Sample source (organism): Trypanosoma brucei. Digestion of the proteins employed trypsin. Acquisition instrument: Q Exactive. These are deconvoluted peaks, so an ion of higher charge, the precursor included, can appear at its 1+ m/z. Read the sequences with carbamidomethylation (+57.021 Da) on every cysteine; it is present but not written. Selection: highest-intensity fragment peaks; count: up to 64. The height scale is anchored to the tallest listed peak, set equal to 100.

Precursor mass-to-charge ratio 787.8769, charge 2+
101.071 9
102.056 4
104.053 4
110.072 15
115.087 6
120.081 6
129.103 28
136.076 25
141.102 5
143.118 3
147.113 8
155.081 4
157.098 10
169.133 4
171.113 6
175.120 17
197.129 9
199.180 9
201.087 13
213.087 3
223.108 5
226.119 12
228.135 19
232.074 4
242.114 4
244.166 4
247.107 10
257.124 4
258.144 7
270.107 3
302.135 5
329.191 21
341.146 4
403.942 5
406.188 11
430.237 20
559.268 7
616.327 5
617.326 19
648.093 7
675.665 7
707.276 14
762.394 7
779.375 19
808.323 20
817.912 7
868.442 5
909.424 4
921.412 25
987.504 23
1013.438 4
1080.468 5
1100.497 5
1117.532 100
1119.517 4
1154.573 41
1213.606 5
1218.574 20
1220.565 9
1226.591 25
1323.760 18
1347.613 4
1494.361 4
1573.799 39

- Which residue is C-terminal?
  Arginine, symbol R.

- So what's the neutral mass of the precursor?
  A neutral mass of 1573.739 Da follows from (m/z − 1.00728) × 2.

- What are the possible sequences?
  GVAETPVLTGEDCAR - 0.99

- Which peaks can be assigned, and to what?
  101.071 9 ?
102.056 4 imm(E)
104.053 4 ?
110.072 15 ?
115.087 6 ?
120.081 6 ?
129.103 28 a2
136.076 25 ?
141.102 5 ?
143.118 3 ?
147.113 8 ?
155.081 4 ?
157.098 10 b2
169.133 4 ?
171.113 6 ?
175.120 17 y1
197.129 9 ?
199.180 9 ?
201.087 13 ?
213.087 3 ?
223.108 5 ?
226.119 12 ?
228.135 19 b3
232.074 4 ?
242.114 4 ?
244.166 4 ?
247.107 10 ?
257.124 4 ?
258.144 7 ?
270.107 3 ?
302.135 5 int AET
329.191 21 ?
341.146 4 ?
403.942 5 ?
406.188 11 y3
430.237 20 ?
559.268 7 y10++
616.327 5 ?
617.326 19 ?
648.093 7 ?
675.665 7 ?
707.276 14 y6
762.394 7 ?
779.375 19 prec-NH3++
808.323 20 y7
817.912 7 ?
868.442 5 ?
909.424 4 ?
921.412 25 y8
987.504 23 ?
1013.438 4 ?
1080.468 5 ?
1100.497 5 y10-NH3
1117.532 100 y10
1119.517 4 ?
1154.573 41 ?
1213.606 5 ?
1218.574 20 y11
1220.565 9 ?
1226.591 25 ?
1323.760 18 ?
1347.613 4 y12
1494.361 4 ?
1573.799 39 ?